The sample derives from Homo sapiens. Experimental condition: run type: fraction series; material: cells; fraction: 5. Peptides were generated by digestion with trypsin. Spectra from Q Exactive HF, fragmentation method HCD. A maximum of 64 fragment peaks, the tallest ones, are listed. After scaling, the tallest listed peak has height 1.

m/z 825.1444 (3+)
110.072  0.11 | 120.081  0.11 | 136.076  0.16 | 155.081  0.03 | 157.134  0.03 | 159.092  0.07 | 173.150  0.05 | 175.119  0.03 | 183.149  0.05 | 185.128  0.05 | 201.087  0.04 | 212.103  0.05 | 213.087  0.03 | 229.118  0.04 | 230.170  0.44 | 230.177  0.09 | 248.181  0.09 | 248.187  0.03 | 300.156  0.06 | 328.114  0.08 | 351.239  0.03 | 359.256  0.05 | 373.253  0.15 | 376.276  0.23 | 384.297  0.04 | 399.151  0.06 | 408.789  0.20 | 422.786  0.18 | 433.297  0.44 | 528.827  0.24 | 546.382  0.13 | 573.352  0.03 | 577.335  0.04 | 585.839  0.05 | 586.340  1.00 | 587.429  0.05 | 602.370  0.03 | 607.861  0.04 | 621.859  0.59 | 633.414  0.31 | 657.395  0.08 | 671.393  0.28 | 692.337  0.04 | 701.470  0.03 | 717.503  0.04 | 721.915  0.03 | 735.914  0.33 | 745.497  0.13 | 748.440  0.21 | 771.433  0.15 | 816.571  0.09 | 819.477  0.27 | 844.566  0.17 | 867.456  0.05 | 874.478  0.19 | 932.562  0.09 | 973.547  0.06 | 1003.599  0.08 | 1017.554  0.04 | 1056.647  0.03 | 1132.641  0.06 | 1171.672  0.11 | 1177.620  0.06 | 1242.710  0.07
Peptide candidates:
- [TMT6plex]-K[TMT6plex]GTVPDDAVEALADSLGK[TMT6plex]	very strong, 99%
Molecular formula: C100[13C]12H188N23[15N]3O35 | Error: +2.8 ppm | Cleavages seen: 15 of 17 | Residues the ladder does not order: G2-T3, P5-D6
Ions assigned: y1 = 376.276, y2 = 433.297, y3 = 546.382, y4 = 633.414, y5 = 748.440, y6 = 819.477, y7 = 932.562, y8 = 1003.599, y9 = 1132.641, b1 = 587.429, b3 = 745.497, b3^2 = 373.253, b4 = 844.566, b4^2 = 422.786, b6 = 1056.647, b6^2 = 528.827, b7 = 1171.672, b7^2 = 586.340, b8 = 1242.710, b8^2 = 621.859, b9^2 = 671.393, b10^2 = 735.914, b11^2 = 771.433, b7-H2O^2 = 577.335, a3 = 717.503, a4 = 816.571, int AL-CO = 157.134, int AL = 185.128, int EA = 201.087, int PD = 213.087, int VE = 229.118, int AVE = 300.156, int PDD = 328.114, int PDDA = 399.151, cleaved tag = 230.170